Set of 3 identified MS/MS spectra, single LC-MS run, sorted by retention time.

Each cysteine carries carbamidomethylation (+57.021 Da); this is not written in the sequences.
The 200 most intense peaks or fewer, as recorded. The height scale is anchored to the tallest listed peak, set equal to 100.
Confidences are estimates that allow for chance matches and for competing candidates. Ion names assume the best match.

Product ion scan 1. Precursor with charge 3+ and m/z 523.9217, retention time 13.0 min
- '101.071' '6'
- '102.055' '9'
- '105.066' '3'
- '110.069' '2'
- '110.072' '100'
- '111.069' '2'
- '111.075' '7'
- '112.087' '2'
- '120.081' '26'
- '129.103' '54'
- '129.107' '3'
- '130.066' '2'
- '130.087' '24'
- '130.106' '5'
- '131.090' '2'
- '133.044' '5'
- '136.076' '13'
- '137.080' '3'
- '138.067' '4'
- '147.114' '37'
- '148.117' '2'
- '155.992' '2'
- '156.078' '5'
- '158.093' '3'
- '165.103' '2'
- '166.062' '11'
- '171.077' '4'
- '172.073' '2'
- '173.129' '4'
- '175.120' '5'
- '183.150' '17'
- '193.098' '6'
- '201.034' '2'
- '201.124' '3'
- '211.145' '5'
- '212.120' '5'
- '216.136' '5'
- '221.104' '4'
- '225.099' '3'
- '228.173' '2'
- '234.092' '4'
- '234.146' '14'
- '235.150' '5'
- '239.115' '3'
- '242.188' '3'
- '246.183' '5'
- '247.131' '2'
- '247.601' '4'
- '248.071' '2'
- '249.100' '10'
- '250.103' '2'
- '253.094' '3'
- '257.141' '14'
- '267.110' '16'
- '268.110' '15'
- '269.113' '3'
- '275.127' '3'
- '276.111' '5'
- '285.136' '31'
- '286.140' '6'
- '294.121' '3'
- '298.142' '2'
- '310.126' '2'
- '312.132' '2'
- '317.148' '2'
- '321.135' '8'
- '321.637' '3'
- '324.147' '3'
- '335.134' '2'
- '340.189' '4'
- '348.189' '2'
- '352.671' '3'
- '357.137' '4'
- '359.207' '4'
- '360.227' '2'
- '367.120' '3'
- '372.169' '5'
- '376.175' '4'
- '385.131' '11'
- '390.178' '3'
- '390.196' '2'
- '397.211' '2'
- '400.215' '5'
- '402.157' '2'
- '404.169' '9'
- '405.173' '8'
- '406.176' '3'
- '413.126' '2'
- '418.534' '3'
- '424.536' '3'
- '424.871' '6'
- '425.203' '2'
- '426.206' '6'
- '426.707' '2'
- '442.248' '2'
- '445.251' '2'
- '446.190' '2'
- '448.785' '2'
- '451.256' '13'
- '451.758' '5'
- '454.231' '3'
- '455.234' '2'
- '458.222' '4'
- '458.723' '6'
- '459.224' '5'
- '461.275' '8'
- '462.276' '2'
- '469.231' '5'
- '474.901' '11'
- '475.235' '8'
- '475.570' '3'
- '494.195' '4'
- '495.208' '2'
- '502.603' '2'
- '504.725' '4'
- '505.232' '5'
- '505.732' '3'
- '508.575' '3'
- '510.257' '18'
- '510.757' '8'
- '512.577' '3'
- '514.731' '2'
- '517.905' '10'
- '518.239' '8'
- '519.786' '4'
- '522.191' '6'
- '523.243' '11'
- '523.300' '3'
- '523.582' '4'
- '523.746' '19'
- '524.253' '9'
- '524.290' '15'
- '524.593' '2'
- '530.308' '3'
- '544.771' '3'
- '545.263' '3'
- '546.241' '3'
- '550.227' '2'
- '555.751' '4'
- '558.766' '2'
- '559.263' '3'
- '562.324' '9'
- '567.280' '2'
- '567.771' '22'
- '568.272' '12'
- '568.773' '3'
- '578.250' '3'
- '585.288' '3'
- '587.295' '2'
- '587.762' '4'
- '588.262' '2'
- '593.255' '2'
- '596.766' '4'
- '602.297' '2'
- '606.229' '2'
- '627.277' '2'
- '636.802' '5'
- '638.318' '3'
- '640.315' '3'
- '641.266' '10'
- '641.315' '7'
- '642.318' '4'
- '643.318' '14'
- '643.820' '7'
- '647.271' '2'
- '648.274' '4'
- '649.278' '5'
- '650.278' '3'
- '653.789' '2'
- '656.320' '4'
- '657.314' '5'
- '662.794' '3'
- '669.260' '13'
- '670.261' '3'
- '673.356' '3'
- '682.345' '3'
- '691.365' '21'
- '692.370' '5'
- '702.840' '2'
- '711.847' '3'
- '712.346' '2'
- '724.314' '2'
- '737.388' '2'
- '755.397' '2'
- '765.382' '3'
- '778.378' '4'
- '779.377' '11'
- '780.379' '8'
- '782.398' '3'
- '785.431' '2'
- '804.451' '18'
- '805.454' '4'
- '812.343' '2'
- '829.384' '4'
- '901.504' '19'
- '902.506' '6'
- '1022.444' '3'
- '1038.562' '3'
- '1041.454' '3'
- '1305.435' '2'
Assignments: 147.11 y1, 246.18 y2, 360.23 y3, 461.28 y4, 562.32 y5, 691.37 y6, 804.45 y7, 901.50 y8, 451.26 y8++, 1038.56 y9, 519.79 y9++, 643.32 y11++, 711.85 y12++, 474.90 y12+++, 285.14 b2, 372.17 b3, 669.26 b5, 335.13 b5++, 504.73 b8++, 662.79 b11++, 129.10 y1-H2O, 130.09 y1-NH3, 228.17 y2-H2O, 673.36 y6-H2O, 442.25 y8-H2O++, 702.84 y12-H2O++, 546.24 b9-H2O++, 596.77 b10-H2O++, 653.79 b11-H2O++, 257.14 a2, 641.27 a5, 183.15 PL-CO internal, 211.15 PL internal, 225.10 HS internal, 248.07 SC internal, 317.15 TTN internal, 340.19 PLE internal, 367.12 HSC-H2O internal, 385.13 HSC internal, 446.19 ETTN internal, 522.19 HSCH internal, 102.06 Imm-E, 110.07 Imm-H, 120.08 Imm-F, 133.04 Imm-C(cam), 111.08 Imm-H iso1, 131.09 y1-NH3 iso1, 148.12 y1 iso1, 286.14 b2 iso1, 451.76 y8++ iso1, 462.28 y4 iso1, 475.24 y12+++ iso1, 475.57 y12+++ iso2, 505.23 b8++ iso1, 505.73 b8++ iso2, 643.82 y11++ iso1, 670.26 b5 iso1, 692.37 y6 iso1, 712.35 y12++ iso1, 805.45 y7 iso1, 902.51 y8 iso1
Potential peptides:
- FHSCHPLETTNVK [0.99]
Calculated monoisotopic mass: 1568.7406 Da | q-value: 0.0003 | Species: Mus musculus | Neutral mass: 1568.743 Da | Order not fixed by the main ion series: none

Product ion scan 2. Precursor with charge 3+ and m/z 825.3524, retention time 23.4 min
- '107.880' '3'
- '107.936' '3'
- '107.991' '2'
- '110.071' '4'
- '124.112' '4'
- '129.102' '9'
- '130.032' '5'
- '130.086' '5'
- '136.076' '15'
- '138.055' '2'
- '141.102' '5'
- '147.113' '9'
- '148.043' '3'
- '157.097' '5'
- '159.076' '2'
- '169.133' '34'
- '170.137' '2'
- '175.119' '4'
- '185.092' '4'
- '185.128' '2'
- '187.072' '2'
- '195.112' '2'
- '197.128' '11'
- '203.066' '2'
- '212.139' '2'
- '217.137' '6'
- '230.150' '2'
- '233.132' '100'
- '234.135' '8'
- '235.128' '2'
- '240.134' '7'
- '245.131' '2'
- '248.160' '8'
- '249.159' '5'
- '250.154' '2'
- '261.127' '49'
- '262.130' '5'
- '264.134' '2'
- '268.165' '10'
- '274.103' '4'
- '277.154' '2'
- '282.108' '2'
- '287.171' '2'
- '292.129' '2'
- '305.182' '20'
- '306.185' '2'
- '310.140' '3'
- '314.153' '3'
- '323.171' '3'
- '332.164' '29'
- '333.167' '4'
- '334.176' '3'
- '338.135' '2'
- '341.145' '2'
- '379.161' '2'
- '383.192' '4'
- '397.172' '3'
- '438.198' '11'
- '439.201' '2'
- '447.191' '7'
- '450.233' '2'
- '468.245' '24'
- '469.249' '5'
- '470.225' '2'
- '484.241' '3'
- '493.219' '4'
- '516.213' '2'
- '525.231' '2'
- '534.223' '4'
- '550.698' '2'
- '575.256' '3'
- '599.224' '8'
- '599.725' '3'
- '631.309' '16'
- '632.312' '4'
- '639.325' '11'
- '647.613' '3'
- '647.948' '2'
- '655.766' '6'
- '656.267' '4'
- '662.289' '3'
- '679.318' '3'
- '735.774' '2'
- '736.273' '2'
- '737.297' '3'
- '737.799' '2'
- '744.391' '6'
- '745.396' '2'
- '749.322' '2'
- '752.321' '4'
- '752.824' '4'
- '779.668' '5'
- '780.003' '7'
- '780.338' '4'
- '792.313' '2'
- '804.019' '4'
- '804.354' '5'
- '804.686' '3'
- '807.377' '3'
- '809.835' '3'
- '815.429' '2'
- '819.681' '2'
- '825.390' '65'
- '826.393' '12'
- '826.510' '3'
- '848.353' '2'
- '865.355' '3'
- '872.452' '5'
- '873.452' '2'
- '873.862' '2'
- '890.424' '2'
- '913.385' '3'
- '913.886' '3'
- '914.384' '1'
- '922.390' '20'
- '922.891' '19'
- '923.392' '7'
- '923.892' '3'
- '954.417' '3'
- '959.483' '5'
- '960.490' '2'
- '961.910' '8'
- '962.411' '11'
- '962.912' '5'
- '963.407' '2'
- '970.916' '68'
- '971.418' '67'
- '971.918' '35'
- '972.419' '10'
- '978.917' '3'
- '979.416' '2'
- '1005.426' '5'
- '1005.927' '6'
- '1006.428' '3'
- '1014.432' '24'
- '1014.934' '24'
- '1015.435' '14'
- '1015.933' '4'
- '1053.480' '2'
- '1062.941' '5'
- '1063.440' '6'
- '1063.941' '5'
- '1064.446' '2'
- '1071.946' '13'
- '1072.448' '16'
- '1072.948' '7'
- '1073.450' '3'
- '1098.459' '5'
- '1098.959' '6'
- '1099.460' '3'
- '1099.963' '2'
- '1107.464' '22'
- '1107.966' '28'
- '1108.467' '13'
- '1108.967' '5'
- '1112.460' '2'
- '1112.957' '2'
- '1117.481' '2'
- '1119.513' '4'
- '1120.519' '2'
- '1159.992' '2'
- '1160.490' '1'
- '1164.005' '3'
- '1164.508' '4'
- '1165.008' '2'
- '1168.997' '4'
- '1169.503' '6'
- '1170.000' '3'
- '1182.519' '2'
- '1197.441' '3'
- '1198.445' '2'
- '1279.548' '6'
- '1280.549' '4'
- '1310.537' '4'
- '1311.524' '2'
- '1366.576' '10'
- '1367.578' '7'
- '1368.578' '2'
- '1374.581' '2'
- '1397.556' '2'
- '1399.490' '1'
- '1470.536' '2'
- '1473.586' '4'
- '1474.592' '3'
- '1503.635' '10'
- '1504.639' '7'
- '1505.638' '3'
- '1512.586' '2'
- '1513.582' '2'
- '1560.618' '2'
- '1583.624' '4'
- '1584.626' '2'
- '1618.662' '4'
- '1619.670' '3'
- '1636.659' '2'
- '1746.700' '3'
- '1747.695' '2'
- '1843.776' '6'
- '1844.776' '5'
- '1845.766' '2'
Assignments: 147.11 y1, 248.16 y2, 305.18 y3, 468.25 y4, 631.31 y5, 744.39 y6, 815.43 y7, 872.45 y8, 959.48 y9, 1119.51 y10, 1279.55 y11, 1366.58 y12, 1503.64 y13, 752.32 y13++, 1618.66 y14, 809.84 y14++, 873.86 y15++, 970.92 y17++, 1014.43 y18++, 1071.95 y19++, 1107.46 y20++, 1164.01 y21++, 261.13 b2, 332.16 b3, 447.19 b4, 534.22 b5, 129.10 y1-H2O, 130.09 y1-NH3, 230.15 y2-H2O, 287.17 y3-H2O, 450.23 y4-H2O, 865.36 y15-NH3++, 961.91 y17-H2O++, 962.41 y17-NH3++, 1005.43 y18-H2O++, 1062.94 y19-H2O++, 1098.46 y20-H2O++, 197.13 b2-CH4SO, 268.17 b3-CH4SO, 314.15 b3-H2O, 383.19 b4-CH4SO, 470.23 b5-CH4SO, 516.21 b5-H2O, 233.13 a2, 804.02 precursor-CH4SO+++, 819.68 precursor-NH3+++, 157.10 SP-CO internal, 159.08 GT internal, 185.09 SP internal, 185.13 LA internal, 187.07 AD internal, 195.11 PP internal, 203.07 DS internal, 249.16 LY-CO internal, 274.10 ADS internal, 277.15 LY internal, 323.17 PPQ internal, 341.15 PQD internal, 397.17 DSPP internal, 438.20 PPQD internal, 575.26 PPQDH internal, 662.29 PPQDHS internal, 110.07 Imm-H, 136.08 Imm-Y, 234.14 a2 iso1, 262.13 b2 iso1, 306.19 y3 iso1, 333.17 b3 iso1, 439.20 PPQD internal iso1, 469.25 y4 iso1, 632.31 y5 iso1, 745.40 y6 iso1, 752.82 y13++ iso1, 804.35 precursor-CH4SO+++ iso1, 804.69 precursor-CH4SO+++ iso2, 873.45 y8 iso1, 960.49 y9 iso1, 962.91 y17-NH3++ iso1, 963.41 y17-NH3++ iso2, 971.42 y17++ iso1, 971.92 y17++ iso2, 972.42 y17++ iso3, 1005.93 y18-H2O++ iso1, 1006.43 y18-H2O++ iso2, 1014.93 y18++ iso1, 1015.44 y18++ iso2, 1015.93 y18++ iso3, 1063.44 y19-H2O++ iso1, 1063.94 y19-H2O++ iso2, 1064.45 y19-H2O++ iso3, 1072.45 y19++ iso1, 1072.95 y19++ iso2, 1073.45 y19++ iso3, 1098.96 y20-H2O++ iso1, 1099.46 y20-H2O++ iso2, 1099.96 y20-H2O++ iso3, 1107.97 y20++ iso1, 1108.47 y20++ iso2, 1108.97 y20++ iso3, 1120.52 y10 iso1, 1164.51 y21++ iso1, 1165.01 y21++ iso2, 1280.55 y11 iso1, 1367.58 y12 iso1, 1368.58 y12 iso2, 1504.64 y13 iso1, 1505.64 y13 iso2, 1619.67 y14 iso1
Potential peptides:
- M(ox)LADSPPQDHSCCSGALYYGTK [0.99]
Calculated monoisotopic mass: 2473.0348 Da | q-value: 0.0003 | Species: Mus musculus | Neutral mass: 2473.035 Da | Order not fixed by the main ion series: none

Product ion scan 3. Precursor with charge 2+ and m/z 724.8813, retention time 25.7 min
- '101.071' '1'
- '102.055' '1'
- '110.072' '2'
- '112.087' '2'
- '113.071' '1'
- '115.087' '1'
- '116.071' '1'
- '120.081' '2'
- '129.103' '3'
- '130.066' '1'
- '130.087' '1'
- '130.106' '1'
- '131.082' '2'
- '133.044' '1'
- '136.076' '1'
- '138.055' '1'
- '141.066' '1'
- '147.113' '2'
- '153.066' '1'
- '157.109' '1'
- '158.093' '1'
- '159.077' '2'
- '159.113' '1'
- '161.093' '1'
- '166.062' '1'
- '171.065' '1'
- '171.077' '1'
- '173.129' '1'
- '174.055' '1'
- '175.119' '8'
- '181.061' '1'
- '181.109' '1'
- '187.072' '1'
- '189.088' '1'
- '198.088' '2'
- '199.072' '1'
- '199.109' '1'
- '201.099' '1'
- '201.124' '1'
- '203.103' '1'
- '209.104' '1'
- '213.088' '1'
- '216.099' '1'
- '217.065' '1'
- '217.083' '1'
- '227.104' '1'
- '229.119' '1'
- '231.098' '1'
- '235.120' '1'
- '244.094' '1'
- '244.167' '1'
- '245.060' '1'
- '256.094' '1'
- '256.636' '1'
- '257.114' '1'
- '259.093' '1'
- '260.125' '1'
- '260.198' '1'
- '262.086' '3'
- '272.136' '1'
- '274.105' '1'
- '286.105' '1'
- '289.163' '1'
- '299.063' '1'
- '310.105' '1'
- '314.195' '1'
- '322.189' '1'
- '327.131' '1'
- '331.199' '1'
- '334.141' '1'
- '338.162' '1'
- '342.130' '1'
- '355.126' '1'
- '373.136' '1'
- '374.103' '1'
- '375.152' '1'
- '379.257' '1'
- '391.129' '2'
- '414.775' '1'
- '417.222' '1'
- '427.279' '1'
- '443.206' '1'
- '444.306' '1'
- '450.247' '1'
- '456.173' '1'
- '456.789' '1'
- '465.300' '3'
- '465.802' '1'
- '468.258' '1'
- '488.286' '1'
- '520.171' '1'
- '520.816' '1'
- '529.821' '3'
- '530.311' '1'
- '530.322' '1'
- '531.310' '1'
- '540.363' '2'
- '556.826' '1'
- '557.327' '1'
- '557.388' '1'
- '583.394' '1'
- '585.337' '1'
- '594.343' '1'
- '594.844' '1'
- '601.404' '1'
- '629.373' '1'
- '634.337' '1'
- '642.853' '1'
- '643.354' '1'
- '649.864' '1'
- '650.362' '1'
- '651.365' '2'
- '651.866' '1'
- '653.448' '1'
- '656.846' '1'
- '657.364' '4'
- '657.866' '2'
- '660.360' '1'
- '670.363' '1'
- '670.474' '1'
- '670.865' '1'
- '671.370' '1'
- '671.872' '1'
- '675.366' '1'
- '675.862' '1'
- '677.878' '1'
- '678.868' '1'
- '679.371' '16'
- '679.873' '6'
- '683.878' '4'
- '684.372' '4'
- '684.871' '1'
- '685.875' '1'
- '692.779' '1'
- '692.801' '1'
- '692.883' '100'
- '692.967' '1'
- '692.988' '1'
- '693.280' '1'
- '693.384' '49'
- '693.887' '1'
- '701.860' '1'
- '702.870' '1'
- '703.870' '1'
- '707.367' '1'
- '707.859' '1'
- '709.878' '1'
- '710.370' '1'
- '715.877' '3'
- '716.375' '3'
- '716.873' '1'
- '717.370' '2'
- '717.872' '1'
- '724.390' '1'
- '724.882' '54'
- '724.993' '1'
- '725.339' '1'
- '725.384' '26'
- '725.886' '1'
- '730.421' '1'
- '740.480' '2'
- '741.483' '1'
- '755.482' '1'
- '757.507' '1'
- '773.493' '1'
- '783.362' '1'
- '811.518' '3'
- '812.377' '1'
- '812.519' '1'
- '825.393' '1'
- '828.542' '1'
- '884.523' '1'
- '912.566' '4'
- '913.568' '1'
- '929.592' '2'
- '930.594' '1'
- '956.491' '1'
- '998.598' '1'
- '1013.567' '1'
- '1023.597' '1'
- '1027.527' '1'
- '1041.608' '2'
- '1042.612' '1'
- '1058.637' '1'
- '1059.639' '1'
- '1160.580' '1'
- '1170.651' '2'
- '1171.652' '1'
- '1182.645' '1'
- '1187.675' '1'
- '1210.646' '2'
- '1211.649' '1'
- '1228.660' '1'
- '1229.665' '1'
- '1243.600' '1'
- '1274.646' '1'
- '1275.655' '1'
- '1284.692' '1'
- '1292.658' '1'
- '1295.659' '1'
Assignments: 175.12 y1, 444.31 y3, 557.39 y4, 670.47 y5, 757.51 y6, 379.26 y6++, 828.54 y7, 414.78 y7++, 929.59 y8, 465.30 y8++, 1058.64 y9, 529.82 y9++, 1187.68 y10, 594.34 y10++, 651.37 y11++, 262.09 b2, 391.13 b3, 520.17 b4, 1274.65 b11, 157.11 y1-H2O, 158.09 y1-NH3, 314.20 y2-NH3, 427.28 y3-NH3, 540.36 y4-NH3, 653.45 y5-NH3, 740.48 y6-NH3, 811.52 y7-NH3, 912.57 y8-NH3, 456.79 y8-NH3++, 1041.61 y9-NH3, 520.82 y9-H2O++, 1170.65 y10-NH3, 585.34 y10-H2O++, 1284.69 y11-NH3, 642.85 y11-NH3++, 198.09 b2-CH4SO, 245.06 b2-NH3, 327.13 b3-CH4SO, 374.10 b3-NH3, 456.17 b4-CH4SO, 1210.65 b11-CH4SO, 692.88 precursor-CH4SO++, 715.88 precursor-H2O++, 716.38 precursor-NH3++, 724.88 precursor++, 260.13 TAS internal, 355.13 NEE-H2O internal, 373.14 NEE internal, 102.06 Imm-E, 112.09 Imm-R-NH3, 465.80 y8++ iso1, 530.32 y9++ iso1, 594.84 y10++ iso1, 643.35 y11-NH3++ iso1, 651.87 y11++ iso1, 716.87 precursor-NH3++ iso1, 725.38 precursor++ iso1, 725.89 precursor++ iso2, 741.48 y6-NH3 iso1, 812.52 y7-NH3 iso1, 913.57 y8-NH3 iso1, 930.59 y8 iso1, 1042.61 y9-NH3 iso1, 1059.64 y9 iso1, 1171.65 y10-NH3 iso1, 1211.65 b11-CH4SO iso1, 1275.66 b11 iso1
Potential peptides:
- M(ox)NEETASLLLRR [0.90]
Calculated monoisotopic mass: 1447.7453 Da | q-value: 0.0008 | Neutral mass: 1447.748 Da | Order not fixed by the main ion series: L10-R11

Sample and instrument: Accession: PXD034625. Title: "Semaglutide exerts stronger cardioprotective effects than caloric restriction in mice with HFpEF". organism=Mus musculus. The sample: material: blood plasma. Proteolysis: trypsin. Note that fragmentation was by HCD.